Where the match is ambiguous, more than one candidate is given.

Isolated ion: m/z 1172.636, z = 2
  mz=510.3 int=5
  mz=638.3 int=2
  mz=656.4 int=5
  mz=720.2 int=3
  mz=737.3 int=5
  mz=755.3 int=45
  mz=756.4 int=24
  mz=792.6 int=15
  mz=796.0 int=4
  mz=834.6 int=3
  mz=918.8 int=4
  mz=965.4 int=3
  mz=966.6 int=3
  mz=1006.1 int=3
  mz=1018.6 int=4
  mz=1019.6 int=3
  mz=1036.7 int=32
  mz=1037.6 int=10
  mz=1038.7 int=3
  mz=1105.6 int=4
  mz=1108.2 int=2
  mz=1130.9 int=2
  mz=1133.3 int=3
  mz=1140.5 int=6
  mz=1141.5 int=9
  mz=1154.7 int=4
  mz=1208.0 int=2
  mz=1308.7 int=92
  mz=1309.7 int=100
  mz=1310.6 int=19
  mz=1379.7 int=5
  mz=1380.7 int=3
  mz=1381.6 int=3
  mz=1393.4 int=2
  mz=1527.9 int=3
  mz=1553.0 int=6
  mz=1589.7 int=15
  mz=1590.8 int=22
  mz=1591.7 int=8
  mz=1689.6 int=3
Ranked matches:
1. [Delta:H(2)C(2)]-EGTLTQVPLAPPPPGAPPSPAPAR - 35%
Observed mass: 2343.257 Da
Fragment assignments:
510.3	b5-H2O
638.3	b6-H2O
656.4	b6
737.3	b7-H2O
755.3	b7
756.4	b7 iso1
792.6	y8
834.6	b8-H2O
965.4	b9
1018.6	b10-H2O
1036.7	b10
1037.6	b10 iso1
1105.6	a11
1308.7	y14
1309.7	b13-H2O
1310.6	b13-H2O iso1
1379.7	y15
1380.7	y15 iso1
1553.0	b16
1589.7	y17

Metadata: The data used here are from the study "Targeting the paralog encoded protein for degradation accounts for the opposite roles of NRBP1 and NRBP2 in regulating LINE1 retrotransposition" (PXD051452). This sample is of Homo sapiens origin. Digestion: trypsin. Fragments were measured at unit resolution, so match them within 0.5 m/z.